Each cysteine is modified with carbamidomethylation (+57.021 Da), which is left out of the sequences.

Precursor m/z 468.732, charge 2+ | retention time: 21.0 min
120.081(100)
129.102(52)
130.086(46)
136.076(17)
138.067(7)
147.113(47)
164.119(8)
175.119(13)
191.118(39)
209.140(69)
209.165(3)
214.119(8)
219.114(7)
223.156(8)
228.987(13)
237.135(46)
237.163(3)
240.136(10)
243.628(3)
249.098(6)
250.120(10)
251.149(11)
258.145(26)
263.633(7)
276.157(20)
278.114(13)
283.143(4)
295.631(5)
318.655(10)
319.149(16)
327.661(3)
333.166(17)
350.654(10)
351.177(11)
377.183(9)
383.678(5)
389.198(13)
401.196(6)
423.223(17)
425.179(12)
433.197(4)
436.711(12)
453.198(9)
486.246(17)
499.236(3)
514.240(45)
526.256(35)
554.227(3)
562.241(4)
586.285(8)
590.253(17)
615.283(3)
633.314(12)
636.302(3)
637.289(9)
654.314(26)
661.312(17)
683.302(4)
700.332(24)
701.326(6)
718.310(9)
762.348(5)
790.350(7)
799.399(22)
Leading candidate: HVNYFEK - high, 99%
Monoisotopic mass: 935.4501 Da
Matched intensity: 65%
Bonds covered: 6 of 6
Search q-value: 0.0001
Precursor neutral mass: 935.449 Da
Order taken from the database: none
Fragment assignments:
y1: 147.113
y2: 276.157
y3: 423.223
y4: 586.285
y5: 700.332
y6: 799.399
b2: 237.135
b3: 351.177
b4: 514.240
b5: 661.312
b6: 790.350
y1-H2O: 129.102
y1-NH3: 130.086
y2-H2O: 258.145
y5-NH3: 683.302
b3-H2O: 333.166
a2: 209.140
a4: 486.246
a5: 633.314
int(VN): 214.119
int(NY-CO): 250.120
int(NY): 278.114
int(VNY): 377.183
int(NYFE): 554.227
imm. F: 120.081
imm. Y: 136.076

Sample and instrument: Conditions of this sample: organism: Metallosphaera javensis; material: whole cells; treatment: none (host monoculture). Proteins were cut into peptides with trypsin. Instrument = Orbitrap Exploris 480; fragmentation = HCD.